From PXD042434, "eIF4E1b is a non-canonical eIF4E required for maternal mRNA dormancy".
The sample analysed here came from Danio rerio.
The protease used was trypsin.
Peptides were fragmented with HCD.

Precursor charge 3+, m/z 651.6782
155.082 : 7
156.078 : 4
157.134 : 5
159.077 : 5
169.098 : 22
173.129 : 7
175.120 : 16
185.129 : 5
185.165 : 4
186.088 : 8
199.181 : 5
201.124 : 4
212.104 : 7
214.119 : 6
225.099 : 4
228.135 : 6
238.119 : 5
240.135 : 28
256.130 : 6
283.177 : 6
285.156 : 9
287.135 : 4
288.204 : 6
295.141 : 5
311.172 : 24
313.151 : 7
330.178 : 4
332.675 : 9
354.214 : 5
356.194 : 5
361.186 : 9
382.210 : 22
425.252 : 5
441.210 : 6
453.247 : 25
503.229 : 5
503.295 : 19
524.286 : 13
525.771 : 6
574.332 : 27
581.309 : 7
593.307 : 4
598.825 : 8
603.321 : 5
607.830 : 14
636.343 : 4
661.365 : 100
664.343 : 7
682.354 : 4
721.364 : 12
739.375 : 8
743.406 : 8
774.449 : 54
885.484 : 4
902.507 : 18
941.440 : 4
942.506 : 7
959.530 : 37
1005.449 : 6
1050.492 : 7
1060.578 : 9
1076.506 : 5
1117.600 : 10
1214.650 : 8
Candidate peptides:
#1 PAAAAAAGTGPGTGQLSASQLR [99%]
Modified residues: none
Calculated monoisotopic mass: 1952.0076 Da
Intensity explained: 84%
Bond coverage: 19 of 21
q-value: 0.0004
Protein's organism: Danio rerio
Neutral mass: 1952.013 Da
Annotated peaks:
mz,ion
155.082,int GP
159.077,int GT
169.098,b2
173.129,int LS-CO
175.120,y1
186.088,int GQ
201.124,int LS
212.104,int GPG
214.119,int AAA
238.119,int TGP-H2O
240.135,b3
256.130,int TGP
283.177,a4
285.156,int AAAA
287.135,int TGQ
288.204,y2
311.172,b4
313.151,int GTGP
354.214,a5
382.210,b5
425.252,a6
441.210,int PGTGQ
453.247,b6
503.295,y4
524.286,b7
574.332,y5
581.309,b8
598.825,y12-H2O^2+
607.830,y12^2+
636.343,y13^2+
661.365,y6
664.343,b9-H2O
682.354,b9
721.364,b10-H2O
739.375,b10
774.449,y7
885.484,y8-NH3
902.507,y8
942.506,y9-NH3
959.530,y9
1060.578,y10
1117.600,y11
1214.650,y12